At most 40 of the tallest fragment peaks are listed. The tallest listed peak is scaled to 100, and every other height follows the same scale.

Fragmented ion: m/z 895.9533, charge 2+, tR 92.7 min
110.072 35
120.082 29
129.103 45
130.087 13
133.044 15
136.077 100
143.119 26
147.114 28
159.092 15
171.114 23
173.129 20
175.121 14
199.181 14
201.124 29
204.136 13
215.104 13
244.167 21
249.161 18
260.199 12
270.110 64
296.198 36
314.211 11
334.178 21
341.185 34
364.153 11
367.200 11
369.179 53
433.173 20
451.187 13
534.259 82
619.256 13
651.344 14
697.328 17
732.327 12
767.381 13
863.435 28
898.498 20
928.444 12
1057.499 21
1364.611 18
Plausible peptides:
1) ISILGTDNNPDGLNYGK (confident, 99%)
PTMs: none
Molecular formula: C77H123N21O28
Theoretical neutral mass: 1789.8846 Da
Mass error: +4.1 ppm
Matched intensity: 43%
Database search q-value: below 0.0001
Species: Candida albicans
Neutral mass: 1789.892 Da
Order taken from the database: I1-S2, G5-N9, P10-D11, G12-N14
Assignments: 129.103 y1-18; 130.087 y1-17; 136.077 immonium Y; 147.114 y1; 173.129 a2; 201.124 b2; 204.136 y2; 270.110 internal-PDG; 296.198 b3-18; 314.211 b3; 367.200 y3; 651.344 y6; 863.435 y8; 1364.611 y13

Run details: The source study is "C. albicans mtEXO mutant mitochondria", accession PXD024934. The sample was obtained from Candida albicans. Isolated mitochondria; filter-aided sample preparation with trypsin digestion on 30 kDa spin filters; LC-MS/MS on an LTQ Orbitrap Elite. Recorded for this sample: material: isolated mitochondria; extract: FASP trypsin digest. Peptides were produced with trypsin as the protease. The mass spectrometer used was LTQ Orbitrap Elite, with HCD as the fragmentation method.